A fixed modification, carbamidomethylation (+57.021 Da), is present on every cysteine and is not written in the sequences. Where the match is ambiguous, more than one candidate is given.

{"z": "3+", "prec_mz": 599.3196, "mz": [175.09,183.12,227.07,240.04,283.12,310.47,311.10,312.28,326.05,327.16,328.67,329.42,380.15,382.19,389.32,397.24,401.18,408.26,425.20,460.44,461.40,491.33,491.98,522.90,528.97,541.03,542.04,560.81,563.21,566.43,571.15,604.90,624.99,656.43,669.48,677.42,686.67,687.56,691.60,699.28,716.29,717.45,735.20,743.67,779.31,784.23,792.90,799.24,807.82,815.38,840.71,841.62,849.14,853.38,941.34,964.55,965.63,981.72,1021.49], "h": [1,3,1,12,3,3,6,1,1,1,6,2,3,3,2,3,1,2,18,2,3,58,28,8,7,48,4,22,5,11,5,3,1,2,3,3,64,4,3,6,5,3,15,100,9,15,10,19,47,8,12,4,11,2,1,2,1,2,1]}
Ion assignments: {"y1": 175.09, "y3": 401.18, "y5": 656.43, "y5^2": 328.67, "y8^2": 491.33, "y9^2": 541.03, "y10^2": 604.90, "y11^2": 686.67, "y12^2": 743.67, "y13^2": 779.31, "y14^2": 807.82, "b2": 183.12, "b3": 240.04, "b4": 311.10, "b5": 425.20, "b7": 716.29, "b8": 815.38, "y11-H2O^2": 677.42, "b7-NH3": 699.28, "a4": 283.12, "b7 iso1": 717.45}
Assignment: [+26.0157]-VGGANYQVPVEVRPER
Estimated probability: 85%
Lower-ranked matches: something else, probability 15%
Mods: an acetaldehyde adduct on the N-terminus
Error: -0.4 ppm
Intensity explained: 64%
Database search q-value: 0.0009
Source protein: Small ribosomal subunit protein uS7 (rpsG, P21469)
Protein's organism: Bacillus subtilis

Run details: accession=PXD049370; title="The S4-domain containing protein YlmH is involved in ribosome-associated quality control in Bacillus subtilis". The sample was obtained from Bacillus subtilis subsp. subtilis str. 168. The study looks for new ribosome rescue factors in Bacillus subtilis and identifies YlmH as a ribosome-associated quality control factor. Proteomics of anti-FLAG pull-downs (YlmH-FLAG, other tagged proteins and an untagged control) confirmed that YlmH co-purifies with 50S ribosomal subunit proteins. Protease: trypsin. Instrument = Q Exactive Plus. Fragments were measured at unit resolution, so match them within 0.5 m/z.